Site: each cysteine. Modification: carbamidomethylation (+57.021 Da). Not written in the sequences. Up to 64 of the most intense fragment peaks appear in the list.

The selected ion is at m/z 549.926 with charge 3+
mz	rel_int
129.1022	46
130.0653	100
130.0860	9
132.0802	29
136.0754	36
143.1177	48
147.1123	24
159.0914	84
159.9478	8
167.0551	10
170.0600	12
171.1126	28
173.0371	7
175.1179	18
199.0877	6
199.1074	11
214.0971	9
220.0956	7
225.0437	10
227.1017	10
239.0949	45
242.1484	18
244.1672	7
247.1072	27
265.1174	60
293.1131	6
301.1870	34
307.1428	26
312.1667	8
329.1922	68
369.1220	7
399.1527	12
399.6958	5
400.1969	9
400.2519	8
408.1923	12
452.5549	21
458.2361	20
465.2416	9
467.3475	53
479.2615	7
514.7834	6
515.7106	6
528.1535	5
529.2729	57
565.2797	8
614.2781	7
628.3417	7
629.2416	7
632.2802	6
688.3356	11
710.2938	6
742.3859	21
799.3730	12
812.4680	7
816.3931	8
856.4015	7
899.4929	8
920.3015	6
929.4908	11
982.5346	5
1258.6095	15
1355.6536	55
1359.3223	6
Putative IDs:
1. EYPEGDSKNVAEPGR (very strong)
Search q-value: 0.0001
Source protein: WAP four-disulfide core domain protein 1 (WFDC1, Q9HC57)
Protein positions: 199-213
Measured neutral mass: 1646.756 Da
Peaks accounted for: 136.0754 imm Y, 175.1179 y1, 265.1174 a2, 293.1131 b2, 312.1667 y3-NH3, 329.1922 y3, 399.1527 internal PEGD, 452.5549 y13^3, 458.2361 y4, 479.2615 y9^2, 529.2729 y5, 565.2797 y11^2, 614.2781 internal PEGDSK, 628.3417 y6, 742.3859 y7, 1258.6095 y12, 1355.6536 y13

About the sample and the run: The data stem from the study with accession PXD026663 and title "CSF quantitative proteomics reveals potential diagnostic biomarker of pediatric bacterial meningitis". The sample was taken from Homo sapiens. Label-free proteomics of cerebrospinal fluid from children with bacterial meningitis, viral meningitis and non-infected hospital controls. The aim is to find proteins that distinguish bacterial meningitis from the other groups as diagnostic biomarkers. Peptides were generated by digestion with trypsin. MS/MS acquired on Q Exactive. Fragment peaks have been charge-reduced to 1+ wherever their charge could be determined.